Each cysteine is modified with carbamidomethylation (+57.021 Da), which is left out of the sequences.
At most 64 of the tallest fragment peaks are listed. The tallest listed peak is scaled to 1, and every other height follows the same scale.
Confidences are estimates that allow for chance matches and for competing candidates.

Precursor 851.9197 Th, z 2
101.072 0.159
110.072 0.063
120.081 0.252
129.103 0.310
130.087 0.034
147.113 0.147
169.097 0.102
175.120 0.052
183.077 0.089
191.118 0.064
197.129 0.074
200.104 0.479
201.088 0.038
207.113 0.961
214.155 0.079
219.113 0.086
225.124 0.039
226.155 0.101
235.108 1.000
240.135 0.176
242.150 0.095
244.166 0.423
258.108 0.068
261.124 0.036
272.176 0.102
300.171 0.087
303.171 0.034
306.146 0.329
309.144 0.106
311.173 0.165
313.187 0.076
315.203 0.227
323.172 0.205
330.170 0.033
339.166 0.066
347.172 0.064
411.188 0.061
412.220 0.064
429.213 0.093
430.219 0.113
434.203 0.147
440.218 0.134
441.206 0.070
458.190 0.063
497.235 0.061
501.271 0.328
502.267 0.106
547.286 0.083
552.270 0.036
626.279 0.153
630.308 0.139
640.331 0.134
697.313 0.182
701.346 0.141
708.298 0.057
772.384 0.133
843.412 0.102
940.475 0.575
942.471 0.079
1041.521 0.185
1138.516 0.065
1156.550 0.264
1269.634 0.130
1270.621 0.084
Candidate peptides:
  SFAQLDTPAAAEGEAPK	confident, 99%
PTMs: none
Calculated mass: 1701.8210 Da
Share of listed intensity explained: 77%
Cleavages seen: 13 of 16
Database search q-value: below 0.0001
Protein match: Eukaryotic translation initiation factor 3 subunit B (prt-1, Q7S464)
Protein positions: 292-308
Organism: Neurospora crassa
Order not shown by the fragments: S1-F2, P8-A9, G13-E14
Annotated peaks:
b(2): 235.108
a(2): 207.113
y(10): 940.475
internal AQ: 200.104
y(2): 244.166
b(3): 306.146
y(5): 501.271
y(1)-H2O: 129.103
y(12): 1156.550
imm F: 120.081
y(3): 315.203
y(11): 1041.521
internal PAA: 240.135
internal PAAA: 311.173
imm Q: 101.072
b(4): 434.203
y(1): 147.113
y(7): 701.346
y(6): 630.308
internal PAAAE: 440.218
y(8): 772.384
y(13): 1269.634
internal PA: 169.097
y(2)-H2O: 226.155
internal QL: 242.150
internal AE-H2O: 183.077
internal FA: 219.113
b(5): 547.286
internal QL-CO: 214.155
internal AQL: 313.187
internal AEG: 258.108
internal FA-CO: 191.118
internal FAQ: 347.172
internal PAAAEG: 497.235
internal AE: 201.088
y(1)-NH3: 130.087

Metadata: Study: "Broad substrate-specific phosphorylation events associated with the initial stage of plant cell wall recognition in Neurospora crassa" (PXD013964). The sample was prepared from Neurospora crassa. Sample conditions: strain: FGSC 2489; genotype: wild type; medium: Vogel's salts, pre-grown on 2% sucrose; treatment: cellobiose; dose: 0.5%; time: 2 minute. The protein sample was treated with trypsin for digestion. The instrument was Q Exactive.